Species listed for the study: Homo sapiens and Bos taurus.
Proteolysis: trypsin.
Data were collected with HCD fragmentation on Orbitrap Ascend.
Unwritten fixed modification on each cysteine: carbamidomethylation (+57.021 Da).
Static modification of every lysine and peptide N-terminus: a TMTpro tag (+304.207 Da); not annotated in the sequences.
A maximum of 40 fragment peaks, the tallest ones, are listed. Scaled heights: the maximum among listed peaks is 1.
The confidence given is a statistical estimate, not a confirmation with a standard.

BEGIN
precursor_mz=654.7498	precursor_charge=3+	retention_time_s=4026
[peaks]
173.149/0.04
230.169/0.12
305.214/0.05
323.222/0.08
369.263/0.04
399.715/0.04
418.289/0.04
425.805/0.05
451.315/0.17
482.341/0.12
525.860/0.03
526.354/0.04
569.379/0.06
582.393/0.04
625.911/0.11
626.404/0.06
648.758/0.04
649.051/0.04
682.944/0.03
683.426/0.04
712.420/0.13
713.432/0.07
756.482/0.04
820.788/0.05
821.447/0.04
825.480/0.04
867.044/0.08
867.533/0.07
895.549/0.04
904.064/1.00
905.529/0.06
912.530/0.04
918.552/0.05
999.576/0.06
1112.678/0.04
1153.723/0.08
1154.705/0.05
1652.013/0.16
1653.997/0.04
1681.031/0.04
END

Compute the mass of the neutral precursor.
Taking the proton mass 1.00728 off the m/z and then multiplying by 3 gives 1961.228 Da.

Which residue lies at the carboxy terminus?
Lysine (K).

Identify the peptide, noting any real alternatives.
KLLSSLGGFK
Confidence in the match: 99%

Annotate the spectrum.
451.315 y1
712.420 y4
912.530 y6
999.576 y7
1112.678 y8
369.263 b1 2+
425.805 b2 2+
482.341 b3 2+
525.860 b4 2+
569.379 b5 2+
625.911 b6 2+
682.944 b8 2+
756.482 b9 2+
648.758 parent-H2O 3+
305.214 whole tag

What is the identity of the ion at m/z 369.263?
For m/z 369.263, the assignment is b1 2+: the first residue (K), charge 2+.

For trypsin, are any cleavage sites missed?
1, after K1.

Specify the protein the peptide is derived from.
Stalled ribosome sensor GCN1 (GCN1, Q92616, Homo sapiens), residues 590 to 599 (shared; other genes: 1).